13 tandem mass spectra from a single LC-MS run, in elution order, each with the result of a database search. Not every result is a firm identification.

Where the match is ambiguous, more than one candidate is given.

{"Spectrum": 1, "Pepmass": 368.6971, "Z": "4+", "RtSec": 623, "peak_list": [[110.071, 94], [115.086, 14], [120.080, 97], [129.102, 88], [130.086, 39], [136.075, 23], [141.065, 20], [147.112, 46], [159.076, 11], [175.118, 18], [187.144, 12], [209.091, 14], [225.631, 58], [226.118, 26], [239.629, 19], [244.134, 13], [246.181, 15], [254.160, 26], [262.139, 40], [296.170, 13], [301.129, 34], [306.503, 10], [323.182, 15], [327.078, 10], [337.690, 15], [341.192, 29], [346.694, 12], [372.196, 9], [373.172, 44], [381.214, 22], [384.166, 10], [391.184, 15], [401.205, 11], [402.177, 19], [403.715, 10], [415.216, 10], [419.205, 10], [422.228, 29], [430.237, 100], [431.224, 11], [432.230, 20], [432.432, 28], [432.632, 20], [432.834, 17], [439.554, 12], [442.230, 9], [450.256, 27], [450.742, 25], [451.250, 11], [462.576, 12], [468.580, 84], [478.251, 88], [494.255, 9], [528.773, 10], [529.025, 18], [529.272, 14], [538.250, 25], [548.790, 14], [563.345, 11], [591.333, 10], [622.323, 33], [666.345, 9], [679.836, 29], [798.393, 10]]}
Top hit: RPSHLTNKFEDK 99%
Backbone bonds with an ion: 10 of 11; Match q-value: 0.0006; Organism: Homo sapiens
Marked peaks: 147.112 -> y1 +K | 262.139 -> y2 +D | 391.184 -> y3 +E | 538.250 -> y4 +F | 666.345 -> y5 +K | 254.160 -> b2 +RP | 341.192 -> b3 +S | 478.251 -> b4 +H | 239.629 -> b4(2+) | 591.333 -> b5 +L | 296.170 -> b5(2+) | 346.694 -> b6(2+) +T | 403.715 -> b7(2+) +N | 129.102 -> y1-H2O | 130.086 -> y1-NH3 | 373.172 -> y3-H2O | 323.182 -> b3-H2O | 337.690 -> b6-H2O(2+) | 450.256 -> a4 | 110.071 -> imm. H | 120.080 -> imm. F

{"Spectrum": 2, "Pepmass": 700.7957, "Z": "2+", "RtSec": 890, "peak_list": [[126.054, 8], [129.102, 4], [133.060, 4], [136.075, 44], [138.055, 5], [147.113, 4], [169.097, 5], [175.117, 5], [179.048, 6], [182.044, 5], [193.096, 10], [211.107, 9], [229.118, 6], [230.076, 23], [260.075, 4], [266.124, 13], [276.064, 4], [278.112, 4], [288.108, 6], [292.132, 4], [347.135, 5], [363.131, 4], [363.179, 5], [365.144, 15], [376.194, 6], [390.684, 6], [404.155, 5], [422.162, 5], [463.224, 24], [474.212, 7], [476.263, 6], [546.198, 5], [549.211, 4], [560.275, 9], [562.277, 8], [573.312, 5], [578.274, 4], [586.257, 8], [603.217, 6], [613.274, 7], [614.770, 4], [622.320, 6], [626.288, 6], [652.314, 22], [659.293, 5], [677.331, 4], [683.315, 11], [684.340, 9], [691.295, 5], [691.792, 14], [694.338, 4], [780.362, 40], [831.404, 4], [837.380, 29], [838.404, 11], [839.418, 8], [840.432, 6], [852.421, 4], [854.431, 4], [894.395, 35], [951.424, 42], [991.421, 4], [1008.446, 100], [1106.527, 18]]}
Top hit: DGGYGGGGPGYSGGSR 99%
Backbone bonds with an ion: 12 of 15; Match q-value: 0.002; Organism: Homo sapiens
Marked peaks: 175.117 -> y1 +R | 376.194 -> y4 +GGS | 463.224 -> y5 +S | 626.288 -> y6 +Y | 683.315 -> y7 +G | 780.362 -> y8 +P | 390.684 -> y8(2+) | 837.380 -> y9 +G | 894.395 -> y10 +G | 951.424 -> y11 +G | 1008.446 -> y12 +G | 586.257 -> y13(2+) +Y | 614.770 -> y14(2+) +G | 230.076 -> b3 +DGG | 991.421 -> y12-NH3 | 546.198 -> b7-H2O | 603.217 -> b8-H2O | 691.792 -> precursor-H2O(2+) | 278.112 -> int(GGY) | 365.144 -> int(GYSG) | 136.075 -> imm. Y

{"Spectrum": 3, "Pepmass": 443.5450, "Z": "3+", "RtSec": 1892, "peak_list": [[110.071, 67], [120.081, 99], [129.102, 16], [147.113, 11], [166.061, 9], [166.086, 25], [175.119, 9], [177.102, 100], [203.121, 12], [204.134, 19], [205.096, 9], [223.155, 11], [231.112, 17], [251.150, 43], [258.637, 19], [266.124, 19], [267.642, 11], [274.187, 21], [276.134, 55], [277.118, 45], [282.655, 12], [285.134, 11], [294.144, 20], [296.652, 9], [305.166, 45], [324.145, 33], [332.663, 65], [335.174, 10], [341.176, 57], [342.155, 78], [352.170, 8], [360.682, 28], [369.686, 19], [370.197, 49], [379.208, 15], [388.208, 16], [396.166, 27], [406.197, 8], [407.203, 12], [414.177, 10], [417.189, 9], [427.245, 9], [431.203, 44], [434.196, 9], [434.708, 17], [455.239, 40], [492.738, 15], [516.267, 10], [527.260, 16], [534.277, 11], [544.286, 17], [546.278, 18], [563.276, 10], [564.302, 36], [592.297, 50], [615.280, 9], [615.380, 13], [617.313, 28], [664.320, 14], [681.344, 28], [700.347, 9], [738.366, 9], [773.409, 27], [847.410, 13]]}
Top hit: VNMHFHDIMGK 95%
Backbone bonds with an ion: 7 of 10; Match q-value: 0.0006; Organism: Homo sapiens
Marked peaks: 147.113 -> y1 +K | 204.134 -> y2 +G | 335.174 -> y3 +M | 700.347 -> y6 +HDI | 847.410 -> y7 +F | 492.738 -> y8(2+) +H | 615.280 -> y10(2+) +NM | 129.102 -> y1-H2O | 110.071 -> imm. H | 120.081 -> imm. F

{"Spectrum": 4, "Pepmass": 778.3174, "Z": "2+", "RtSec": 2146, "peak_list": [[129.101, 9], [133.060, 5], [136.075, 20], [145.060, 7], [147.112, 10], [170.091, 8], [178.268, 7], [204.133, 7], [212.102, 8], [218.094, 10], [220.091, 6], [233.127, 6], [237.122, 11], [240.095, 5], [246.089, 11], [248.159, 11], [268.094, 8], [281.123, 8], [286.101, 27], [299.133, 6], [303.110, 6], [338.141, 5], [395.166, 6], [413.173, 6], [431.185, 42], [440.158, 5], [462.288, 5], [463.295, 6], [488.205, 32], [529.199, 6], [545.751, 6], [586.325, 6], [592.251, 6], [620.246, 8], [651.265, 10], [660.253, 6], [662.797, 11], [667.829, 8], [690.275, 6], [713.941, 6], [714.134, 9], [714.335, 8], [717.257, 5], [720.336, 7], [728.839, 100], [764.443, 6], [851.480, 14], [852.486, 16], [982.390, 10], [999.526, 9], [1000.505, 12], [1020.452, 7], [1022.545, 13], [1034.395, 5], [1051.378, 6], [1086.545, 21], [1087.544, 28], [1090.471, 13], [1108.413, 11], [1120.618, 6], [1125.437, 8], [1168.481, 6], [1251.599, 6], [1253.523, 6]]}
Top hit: NMGGPYGGGNYGPGGSGG 90%
Backbone bonds with an ion: 8 of 17; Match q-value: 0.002; Organism: Homo sapiens
Marked peaks: 133.060 -> y2 +GG | 220.091 -> y3 +S | 431.185 -> y6 +PGG | 488.205 -> y7 +G | 651.265 -> y8 +Y | 1253.523 -> y15 | 246.089 -> b2 +NM | 303.110 -> b3 +G | 620.246 -> b6 +GPY | 1125.437 -> b12 | 413.173 -> y6-H2O | 440.158 -> b5-NH3 | 717.257 -> b8-NH3 | 1051.378 -> b11-NH3 | 1108.413 -> b12-NH3 | 218.094 -> a2 | 592.251 -> a6 | 212.102 -> int(GGP) | 299.133 -> int(PGGS) | 136.075 -> imm. Y

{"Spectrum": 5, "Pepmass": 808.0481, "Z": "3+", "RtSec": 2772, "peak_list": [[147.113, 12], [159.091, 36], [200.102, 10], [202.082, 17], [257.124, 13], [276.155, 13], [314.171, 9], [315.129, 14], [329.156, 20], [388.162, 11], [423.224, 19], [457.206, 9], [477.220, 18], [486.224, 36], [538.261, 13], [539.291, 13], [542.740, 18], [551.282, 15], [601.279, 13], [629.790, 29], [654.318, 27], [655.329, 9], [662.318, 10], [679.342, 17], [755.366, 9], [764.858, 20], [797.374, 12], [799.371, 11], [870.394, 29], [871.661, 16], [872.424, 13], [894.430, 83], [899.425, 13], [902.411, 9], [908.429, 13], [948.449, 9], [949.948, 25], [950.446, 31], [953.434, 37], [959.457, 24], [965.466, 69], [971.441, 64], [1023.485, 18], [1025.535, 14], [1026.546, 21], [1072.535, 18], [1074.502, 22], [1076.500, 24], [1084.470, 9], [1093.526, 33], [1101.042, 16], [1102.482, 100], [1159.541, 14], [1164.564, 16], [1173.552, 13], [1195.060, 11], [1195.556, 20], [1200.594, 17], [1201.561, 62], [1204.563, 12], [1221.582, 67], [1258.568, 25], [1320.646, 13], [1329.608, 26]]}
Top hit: not identified

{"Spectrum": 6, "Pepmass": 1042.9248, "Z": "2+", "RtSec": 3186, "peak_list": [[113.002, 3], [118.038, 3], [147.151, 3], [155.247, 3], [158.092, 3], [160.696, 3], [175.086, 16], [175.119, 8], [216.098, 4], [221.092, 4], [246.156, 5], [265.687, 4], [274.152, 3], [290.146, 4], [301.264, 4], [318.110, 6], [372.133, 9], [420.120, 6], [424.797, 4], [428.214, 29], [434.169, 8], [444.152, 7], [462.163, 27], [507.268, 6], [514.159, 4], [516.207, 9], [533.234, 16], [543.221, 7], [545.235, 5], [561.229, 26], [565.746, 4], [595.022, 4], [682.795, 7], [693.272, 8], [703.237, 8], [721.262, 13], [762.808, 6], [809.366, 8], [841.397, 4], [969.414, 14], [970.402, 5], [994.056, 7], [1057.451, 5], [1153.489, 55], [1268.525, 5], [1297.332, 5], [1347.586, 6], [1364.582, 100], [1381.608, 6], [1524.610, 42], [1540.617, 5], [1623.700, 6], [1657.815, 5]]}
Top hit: SGDW(ox)VC(cam)PNPSC(cam)GNMNFAR 70%
Marked peaks: 175.119 -> y1 +R | 246.156 -> y2 +A | 507.268 -> y4 +NF | 809.366 -> y7 +GNM | 1153.489 -> y10 +PSC(cam) | 1364.582 -> y12 +PN | 682.795 -> y12(2+) | 1524.610 -> y13 +C(cam) | 762.808 -> y13(2+) | 1623.700 -> y14 +V | 462.163 -> b4 | 561.229 -> b5 +V | 721.262 -> b6 +C(cam) | 158.092 -> y1-NH3 | 444.152 -> b4-H2O | 543.221 -> b5-H2O | 434.169 -> a4 | 533.234 -> a5 | 318.110 -> int(DW(ox)) | 372.133 -> int(C(cam)PN)

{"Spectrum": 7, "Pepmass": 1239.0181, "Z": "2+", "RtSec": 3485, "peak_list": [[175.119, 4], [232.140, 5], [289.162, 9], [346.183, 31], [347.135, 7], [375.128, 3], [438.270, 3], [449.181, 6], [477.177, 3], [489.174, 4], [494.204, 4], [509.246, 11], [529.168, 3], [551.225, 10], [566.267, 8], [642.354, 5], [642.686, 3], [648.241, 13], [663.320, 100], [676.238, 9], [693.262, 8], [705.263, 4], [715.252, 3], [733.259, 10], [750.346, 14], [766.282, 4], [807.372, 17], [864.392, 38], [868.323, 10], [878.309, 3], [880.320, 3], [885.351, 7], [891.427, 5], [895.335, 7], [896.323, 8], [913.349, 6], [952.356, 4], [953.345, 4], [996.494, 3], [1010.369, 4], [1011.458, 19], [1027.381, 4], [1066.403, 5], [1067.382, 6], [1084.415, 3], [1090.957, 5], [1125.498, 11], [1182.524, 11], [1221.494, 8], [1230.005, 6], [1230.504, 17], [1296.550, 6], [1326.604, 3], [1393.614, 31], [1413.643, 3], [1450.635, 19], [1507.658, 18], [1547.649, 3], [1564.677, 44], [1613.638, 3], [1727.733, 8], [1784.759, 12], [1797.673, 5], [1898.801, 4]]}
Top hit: GFGD(-h2o)GYNGYGGGPGGGNFGGSPGYGGGR 80%
Marked peaks: 175.119 -> y1 +R | 232.140 -> y2 +G | 289.162 -> y3 +G | 346.183 -> y4 +G | 509.246 -> y5 +Y | 566.267 -> y6 +G | 663.320 -> y7 +P | 750.346 -> y8 +S | 807.372 -> y9 +G | 864.392 -> y10 +G | 1011.458 -> y11 +F | 1125.498 -> y12 +N | 1182.524 -> y13 +G | 1296.550 -> y15 +GG | 1393.614 -> y16 +P | 1450.635 -> y17 +G | 1507.658 -> y18 +G | 1564.677 -> y19 +G | 1727.733 -> y20 +Y | 1784.759 -> y21 +G | 1898.801 -> y22 +N | 693.262 -> b7 | 913.349 -> b9 +GY | 1027.381 -> b11 +GG | 1084.415 -> b12 +G | 1613.638 -> b18 | 1547.649 -> y19-NH3 | 676.238 -> b7-NH3 | 733.259 -> b8-NH3 | 895.335 -> b9-H2O | 896.323 -> b9-NH3 | 952.356 -> b10-H2O | 953.345 -> b10-NH3 | 1010.369 -> b11-NH3 | 1066.403 -> b12-H2O | 1067.382 -> b12-NH3 | 1797.673 -> b21-NH3 | 885.351 -> a9 | 1230.005 -> precursor-H2O(2+) | 1230.504 -> precursor-NH3(2+) | 375.128 -> int(GD(-h2o)GY)

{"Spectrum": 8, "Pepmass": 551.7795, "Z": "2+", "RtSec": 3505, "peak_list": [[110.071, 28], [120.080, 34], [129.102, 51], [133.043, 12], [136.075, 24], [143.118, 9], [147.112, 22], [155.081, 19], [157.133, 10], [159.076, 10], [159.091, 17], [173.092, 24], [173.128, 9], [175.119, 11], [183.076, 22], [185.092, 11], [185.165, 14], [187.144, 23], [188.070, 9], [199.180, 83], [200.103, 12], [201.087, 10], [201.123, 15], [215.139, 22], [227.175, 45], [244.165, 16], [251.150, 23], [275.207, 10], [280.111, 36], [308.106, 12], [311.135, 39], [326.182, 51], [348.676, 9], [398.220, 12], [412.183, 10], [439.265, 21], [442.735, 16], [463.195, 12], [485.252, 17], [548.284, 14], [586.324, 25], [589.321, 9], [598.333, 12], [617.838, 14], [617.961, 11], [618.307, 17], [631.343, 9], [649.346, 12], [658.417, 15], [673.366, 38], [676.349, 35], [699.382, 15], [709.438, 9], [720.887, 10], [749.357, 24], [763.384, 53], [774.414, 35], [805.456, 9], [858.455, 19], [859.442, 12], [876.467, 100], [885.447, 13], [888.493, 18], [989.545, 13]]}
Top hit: EAQTSFLHLG 99%
Backbone bonds with an ion: 5 of 9; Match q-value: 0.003; Organism: Homo sapiens
Marked peaks: 326.182 -> y3 +HLG | 439.265 -> y4 +L | 673.366 -> y6 +SF | 774.414 -> y7 +T | 201.087 -> b2 +EA | 885.447 -> y8-NH3 | 442.735 -> y8-H2O(2+) | 183.076 -> b2-H2O | 311.135 -> b3-H2O | 412.183 -> b4-H2O | 173.092 -> a2 | 398.220 -> int(FLH) | 485.252 -> int(SFLH) | 110.071 -> imm. H | 120.080 -> imm. F

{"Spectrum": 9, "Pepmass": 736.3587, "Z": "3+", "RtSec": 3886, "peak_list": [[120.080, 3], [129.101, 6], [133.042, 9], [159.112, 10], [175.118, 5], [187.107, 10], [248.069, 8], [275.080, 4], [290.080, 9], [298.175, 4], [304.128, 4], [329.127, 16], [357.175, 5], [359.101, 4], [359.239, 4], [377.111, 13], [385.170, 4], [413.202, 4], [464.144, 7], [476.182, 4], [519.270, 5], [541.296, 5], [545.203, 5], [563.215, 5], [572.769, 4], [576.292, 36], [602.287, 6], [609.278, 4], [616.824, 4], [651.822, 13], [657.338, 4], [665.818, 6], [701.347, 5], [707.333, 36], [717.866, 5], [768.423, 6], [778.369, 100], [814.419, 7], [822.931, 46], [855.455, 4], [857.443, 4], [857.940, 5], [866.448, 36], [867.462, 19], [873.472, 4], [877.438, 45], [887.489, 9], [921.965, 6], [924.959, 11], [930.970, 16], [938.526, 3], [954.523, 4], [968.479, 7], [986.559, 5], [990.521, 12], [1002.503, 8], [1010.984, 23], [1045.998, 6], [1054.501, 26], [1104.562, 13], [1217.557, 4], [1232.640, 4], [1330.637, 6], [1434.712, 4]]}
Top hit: VSC(cam)ESPLSDKNLVAMGC(cam)LAR 99%
Backbone bonds with an ion: 15 of 19; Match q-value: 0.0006
Marked peaks: 175.118 -> y1 +R | 359.239 -> y3 +LA | 519.270 -> y4 +C(cam) | 576.292 -> y5 +G | 707.333 -> y6 +M | 778.369 -> y7 +A | 877.438 -> y8 +V | 990.521 -> y9 +L | 1104.562 -> y10 +N | 1434.712 -> y13 +SDK | 717.866 -> y13(2+) | 822.931 -> y15(2+) +PL | 866.448 -> y16(2+) +S | 930.970 -> y17(2+) +E | 1010.984 -> y18(2+) +C(cam) | 1054.501 -> y19(2+) +S | 187.107 -> b2 +VS | 476.182 -> b4 +C(cam)E | 563.215 -> b5 +S | 1217.557 -> b11 | 609.278 -> b11(2+) | 1330.637 -> b12 +L | 665.818 -> b12(2+) | 814.419 -> y15-NH3(2+) | 857.443 -> y16-H2O(2+) | 857.940 -> y16-NH3(2+) | 921.965 -> y17-H2O(2+) | 1045.998 -> y19-NH3(2+) | 329.127 -> b3-H2O | 545.203 -> b5-H2O | 159.112 -> a2 | 248.069 -> int(SC(cam)) | 290.080 -> int(C(cam)E) | 298.175 -> int(SPL) | 359.101 -> int(SC(cam)E-H2O) | 377.111 -> int(SC(cam)E) | 413.202 -> int(PLSD) | 464.144 -> int(SC(cam)ES) | 541.296 -> int(PLSDK) | 133.042 -> imm. C(cam)

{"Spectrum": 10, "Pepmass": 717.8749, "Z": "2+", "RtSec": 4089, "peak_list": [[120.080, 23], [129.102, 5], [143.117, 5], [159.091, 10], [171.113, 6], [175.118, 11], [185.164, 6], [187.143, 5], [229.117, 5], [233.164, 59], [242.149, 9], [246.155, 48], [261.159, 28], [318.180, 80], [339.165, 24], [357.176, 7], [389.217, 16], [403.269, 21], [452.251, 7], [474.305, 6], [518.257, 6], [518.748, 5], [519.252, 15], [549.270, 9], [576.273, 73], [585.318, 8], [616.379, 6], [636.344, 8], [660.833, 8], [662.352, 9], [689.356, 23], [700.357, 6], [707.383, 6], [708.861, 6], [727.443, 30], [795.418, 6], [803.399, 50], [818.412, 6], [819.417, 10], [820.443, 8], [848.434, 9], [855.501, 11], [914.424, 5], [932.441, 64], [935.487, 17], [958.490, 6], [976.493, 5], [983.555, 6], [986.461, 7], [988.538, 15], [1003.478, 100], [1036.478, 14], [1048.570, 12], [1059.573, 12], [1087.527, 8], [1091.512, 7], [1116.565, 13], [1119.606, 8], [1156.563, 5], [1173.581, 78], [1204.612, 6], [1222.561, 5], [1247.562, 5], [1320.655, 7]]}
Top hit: unassigned

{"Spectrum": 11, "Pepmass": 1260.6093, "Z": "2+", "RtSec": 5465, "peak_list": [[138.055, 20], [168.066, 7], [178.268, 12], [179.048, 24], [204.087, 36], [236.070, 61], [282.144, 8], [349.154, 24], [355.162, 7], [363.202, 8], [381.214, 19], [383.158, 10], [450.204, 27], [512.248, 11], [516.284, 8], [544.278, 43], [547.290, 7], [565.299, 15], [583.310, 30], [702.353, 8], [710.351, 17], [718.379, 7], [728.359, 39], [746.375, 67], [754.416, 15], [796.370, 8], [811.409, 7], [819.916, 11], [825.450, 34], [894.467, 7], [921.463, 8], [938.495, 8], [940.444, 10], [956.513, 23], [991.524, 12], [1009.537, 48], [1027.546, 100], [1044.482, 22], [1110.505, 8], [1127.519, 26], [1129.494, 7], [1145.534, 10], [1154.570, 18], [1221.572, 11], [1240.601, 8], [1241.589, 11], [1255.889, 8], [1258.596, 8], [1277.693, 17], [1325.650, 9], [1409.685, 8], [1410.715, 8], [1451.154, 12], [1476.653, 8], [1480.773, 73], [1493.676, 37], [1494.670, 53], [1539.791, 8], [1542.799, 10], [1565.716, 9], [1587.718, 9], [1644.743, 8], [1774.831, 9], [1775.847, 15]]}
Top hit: TTPPSVYPLAPGSAAQTNSMVTLGC(cam) 90%
Backbone bonds with an ion: 9 of 24; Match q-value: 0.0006
Marked peaks: 179.048 -> y1 +C(cam) | 236.070 -> y2 +G | 349.154 -> y3 +L | 450.204 -> y4 +T | 1110.505 -> y10 | 1493.676 -> y15 | 1774.831 -> y18 +PLA | 583.310 -> b6 | 746.375 -> b7 +Y | 956.513 -> b9 +PL | 1027.546 -> b10 +A | 1410.715 -> b15 | 1476.653 -> y15-NH3 | 282.144 -> b3-H2O | 565.299 -> b6-H2O | 728.359 -> b7-H2O | 938.495 -> b9-H2O | 1009.537 -> b10-H2O | 718.379 -> a7 | 381.214 -> int(PPSV) | 512.248 -> int(PGSAAQ) | 544.278 -> int(PPSVY) | 1494.670 -> y15 iso1 | 1775.847 -> y18 iso1

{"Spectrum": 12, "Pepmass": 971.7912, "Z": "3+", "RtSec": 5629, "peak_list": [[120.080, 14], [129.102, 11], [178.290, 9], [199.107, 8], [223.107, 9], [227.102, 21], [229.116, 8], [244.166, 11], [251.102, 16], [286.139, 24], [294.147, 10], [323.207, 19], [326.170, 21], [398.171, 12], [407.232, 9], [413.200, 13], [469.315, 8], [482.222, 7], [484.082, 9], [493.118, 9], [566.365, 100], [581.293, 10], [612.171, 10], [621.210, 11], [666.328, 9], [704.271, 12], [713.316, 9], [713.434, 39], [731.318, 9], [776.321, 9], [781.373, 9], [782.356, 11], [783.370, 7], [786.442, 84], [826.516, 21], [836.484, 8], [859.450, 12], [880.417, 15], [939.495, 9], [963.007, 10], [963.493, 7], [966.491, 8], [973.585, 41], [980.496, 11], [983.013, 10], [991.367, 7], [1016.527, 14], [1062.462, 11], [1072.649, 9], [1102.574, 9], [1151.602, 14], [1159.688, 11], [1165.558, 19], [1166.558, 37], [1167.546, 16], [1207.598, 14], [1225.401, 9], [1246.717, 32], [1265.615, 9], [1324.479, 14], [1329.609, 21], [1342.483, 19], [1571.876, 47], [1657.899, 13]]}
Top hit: DC(triox)GC(cam)KPC(cam)IC(cam)TVPEVSSVFIFPPKPK 85%
Backbone bonds with an ion: 12 of 24
Marked peaks: 244.166 -> y2 +PK | 469.315 -> y4 +PK | 566.365 -> y5 +P | 713.434 -> y6 +F | 826.516 -> y7 +I | 973.585 -> y8 +F | 1072.649 -> y9 +V | 1159.688 -> y10 +S | 1246.717 -> y11 +S | 1571.876 -> y14 +PEV | 786.442 -> y14(2+) | 1151.602 -> y20(2+) | 484.082 -> b4 | 612.171 -> b5 +K | 1342.483 -> b11 | 129.102 -> y1-H2O | 1225.401 -> b10-H2O | 1324.479 -> b11-H2O | 199.107 -> int(PE-CO) | 227.102 -> int(PE) | 229.116 -> int(EV) | 323.207 -> int(PPK) | 326.170 -> int(VPE) | 413.200 -> int(PEVS) | 731.318 -> int(PC(cam)IC(cam)TV) | 120.080 -> imm. F

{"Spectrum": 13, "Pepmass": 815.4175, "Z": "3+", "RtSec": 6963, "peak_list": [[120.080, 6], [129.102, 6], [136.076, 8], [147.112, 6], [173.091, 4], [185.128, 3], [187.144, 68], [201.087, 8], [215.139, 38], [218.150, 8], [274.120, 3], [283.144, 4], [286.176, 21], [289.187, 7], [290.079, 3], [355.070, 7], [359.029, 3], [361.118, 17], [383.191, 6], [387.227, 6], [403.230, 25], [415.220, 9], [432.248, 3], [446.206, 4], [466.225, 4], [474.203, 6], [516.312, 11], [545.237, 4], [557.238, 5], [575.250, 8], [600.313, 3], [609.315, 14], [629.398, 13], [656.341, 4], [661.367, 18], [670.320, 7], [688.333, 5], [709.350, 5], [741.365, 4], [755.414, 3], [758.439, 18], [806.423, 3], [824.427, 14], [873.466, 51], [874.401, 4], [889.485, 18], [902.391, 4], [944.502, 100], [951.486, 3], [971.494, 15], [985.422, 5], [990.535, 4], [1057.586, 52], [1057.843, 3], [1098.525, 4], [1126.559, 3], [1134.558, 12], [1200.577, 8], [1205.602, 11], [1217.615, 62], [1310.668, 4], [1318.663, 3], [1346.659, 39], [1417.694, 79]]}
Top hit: KEPMIGVNQELAYFYPELFR 90%
Backbone bonds with an ion: 8 of 19; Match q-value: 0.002; Organism: Bos taurus
Marked peaks: 661.367 -> y5 | 824.427 -> y6 +Y | 971.494 -> y7 +F | 1134.558 -> y8 +Y | 1205.602 -> y9 +A | 1318.663 -> y10 +L | 656.341 -> b6 | 755.414 -> b7 +V | 1126.559 -> b10 +NQE | 1310.668 -> b12 +LA | 806.423 -> y6-H2O | 120.080 -> imm. F | 136.076 -> imm. Y

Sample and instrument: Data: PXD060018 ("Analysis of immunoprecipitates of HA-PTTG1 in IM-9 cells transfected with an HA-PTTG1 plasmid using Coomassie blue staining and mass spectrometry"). The origin of the sample is Homo sapiens. The sample: strain: IM-9; material: cells; genotype: overexpression of HA-PTTG1; treatment: anti-HA immunoprecipitation (bait HA-PTTG1); extract: anti-HA agarose immunoprecipitate, SDS-PAGE gel bands. Proteins were digested with trypsin. Spectra were acquired by HCD fragmentation; the instrument was LTQ Orbitrap.